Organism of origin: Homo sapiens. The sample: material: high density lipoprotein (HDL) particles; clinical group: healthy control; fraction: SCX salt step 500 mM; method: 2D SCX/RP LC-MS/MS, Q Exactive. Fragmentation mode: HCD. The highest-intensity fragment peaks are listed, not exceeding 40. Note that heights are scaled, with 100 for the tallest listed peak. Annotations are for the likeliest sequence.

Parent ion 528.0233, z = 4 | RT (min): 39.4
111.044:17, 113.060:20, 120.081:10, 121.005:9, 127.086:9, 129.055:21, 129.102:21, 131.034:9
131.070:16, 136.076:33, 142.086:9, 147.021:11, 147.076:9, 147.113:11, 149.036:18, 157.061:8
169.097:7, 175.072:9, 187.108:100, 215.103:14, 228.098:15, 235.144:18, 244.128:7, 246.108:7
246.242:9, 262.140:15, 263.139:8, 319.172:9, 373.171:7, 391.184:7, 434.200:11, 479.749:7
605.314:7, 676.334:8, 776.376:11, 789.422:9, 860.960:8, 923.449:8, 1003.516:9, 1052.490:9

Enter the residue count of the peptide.
Residues: 19.

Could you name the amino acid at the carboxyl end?
Lysine (K).

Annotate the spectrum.
147.11 [y(1)]; 262.14 [y(2)]; 391.18 [y(3)]; 605.31 [y(5)]; 776.38 [y(7)]; 923.45 [y(8)]; 1052.49 [y(9)]; 860.96 [y(15)(2+)]; 215.10 [b(2)]; 129.10 [y(1)-H2O]; 244.13 [y(2)-H2O]; 373.17 [y(3)-H2O]; 187.11 [a(2)]; 228.10 [internal SSA-H2O]; 246.11 [internal SSA]; 120.08 [immonium F]

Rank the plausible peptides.
DVSSALDKLKEFGNTLEDK
Match confidence: 99%

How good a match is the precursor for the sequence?
Theoretical m/z 528.0232; mass error +0.2 ppm.

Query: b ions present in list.
b2.

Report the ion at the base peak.
That peak, m/z 187.108, is a(2): the first 2 residues (DV), charge 1+, minus CO.

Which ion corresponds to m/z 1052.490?
For m/z 1052.490, the assignment is y(9): the last 9 residues (EFGNTLEDK), charge 1+.